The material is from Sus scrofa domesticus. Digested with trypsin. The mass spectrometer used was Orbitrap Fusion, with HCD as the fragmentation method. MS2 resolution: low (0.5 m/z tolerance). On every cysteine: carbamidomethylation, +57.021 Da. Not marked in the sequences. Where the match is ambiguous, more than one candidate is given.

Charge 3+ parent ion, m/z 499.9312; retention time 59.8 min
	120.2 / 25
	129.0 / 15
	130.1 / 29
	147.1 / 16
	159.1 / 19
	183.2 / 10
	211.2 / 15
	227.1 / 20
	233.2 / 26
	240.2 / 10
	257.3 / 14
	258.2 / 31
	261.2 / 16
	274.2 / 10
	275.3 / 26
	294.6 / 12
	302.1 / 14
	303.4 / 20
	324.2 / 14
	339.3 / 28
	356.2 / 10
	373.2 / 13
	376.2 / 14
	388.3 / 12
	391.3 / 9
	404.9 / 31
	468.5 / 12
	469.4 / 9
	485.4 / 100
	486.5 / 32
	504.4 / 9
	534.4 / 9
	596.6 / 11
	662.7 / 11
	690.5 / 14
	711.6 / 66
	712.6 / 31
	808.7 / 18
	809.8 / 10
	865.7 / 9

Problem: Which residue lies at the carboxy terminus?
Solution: Lysine (K).

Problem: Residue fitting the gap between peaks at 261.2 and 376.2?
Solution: Peak-to-peak difference 115.0; matches aspartate (D), residue mass 115.0.

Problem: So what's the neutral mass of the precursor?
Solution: 1496.772 Da, i.e. (m/z − 1.00728) × 3.

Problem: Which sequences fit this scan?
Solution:
1. FLDWAGPPEPLQK	99%

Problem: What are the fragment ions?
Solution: [(147.1, "y1"), (275.3, "y2"), (388.3, "y3"), (485.4, "y4"), (711.6, "y6"), (356.2, "y6²⁺"), (808.7, "y7"), (404.9, "y7²⁺"), (865.7, "y8"), (261.2, "b2"), (376.2, "b3"), (690.5, "b6"), (130.1, "y1-NH3"), (257.3, "y2-H2O"), (258.2, "y2-NH3"), (233.2, "a2"), (120.2, "imm. F"), (159.1, "imm. W"), (486.5, "y4 iso1"), (712.6, "y6 iso1"), (809.8, "y7 iso1")]

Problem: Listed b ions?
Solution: b2, b3 and b6.

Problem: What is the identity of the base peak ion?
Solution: The identity of the m/z 485.4 peak is y4: the last 4 residues (PLQK), charge 1+.

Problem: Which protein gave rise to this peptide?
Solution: Lactotransferrin (LTF, P14632), residues 150 to 162 (not unique: other genes encoding it, 4).